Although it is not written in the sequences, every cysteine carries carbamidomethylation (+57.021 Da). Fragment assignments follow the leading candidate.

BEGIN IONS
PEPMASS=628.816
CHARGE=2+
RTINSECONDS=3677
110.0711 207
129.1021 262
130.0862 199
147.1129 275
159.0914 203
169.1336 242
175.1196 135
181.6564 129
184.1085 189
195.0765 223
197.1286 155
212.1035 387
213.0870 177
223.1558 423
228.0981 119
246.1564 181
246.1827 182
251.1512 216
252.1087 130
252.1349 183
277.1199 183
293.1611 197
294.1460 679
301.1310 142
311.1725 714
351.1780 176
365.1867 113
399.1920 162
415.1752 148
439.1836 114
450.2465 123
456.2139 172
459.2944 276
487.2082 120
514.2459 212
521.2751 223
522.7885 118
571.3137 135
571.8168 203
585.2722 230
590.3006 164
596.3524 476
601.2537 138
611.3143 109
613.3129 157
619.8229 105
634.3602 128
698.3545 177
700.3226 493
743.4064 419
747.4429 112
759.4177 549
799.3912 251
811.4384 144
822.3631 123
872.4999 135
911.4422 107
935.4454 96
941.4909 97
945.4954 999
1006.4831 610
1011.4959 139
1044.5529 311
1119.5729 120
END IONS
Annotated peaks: y(1) at 175.12, y(2) at 246.16, y(7) at 822.36, y(8) at 935.45, y(9) at 1006.48, y(10) at 1119.57, b(2) at 251.15, a(2) at 223.16, imm. H at 110.07
Peptide matches: {"HIAIVACMDAR": "90%"}
Chemical formula: C52H89N17O15S2 | Calculated mass: 1255.6165 Da | Backbone bonds with an ion: 6 of 10 | Organism: Mycobacterium tuberculosis | Order not shown by the fragments: V5-D9
Further peaks fit a co-eluting peptide: NPVWYHNVVK [z=2] - y(1) at 147.11, b(2) at 212.10, y(2) at 246.18, b(3) at 311.17, y(4) at 459.29, y(5) at 596.35, y(6) at 759.42, y(7) at 945.50

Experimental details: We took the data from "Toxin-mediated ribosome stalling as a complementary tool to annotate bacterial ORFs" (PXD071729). The specimen is from Mycobacterium tuberculosis H37Rv. Digestion was done with trypsin. MS instrument: Orbitrap Eclipse.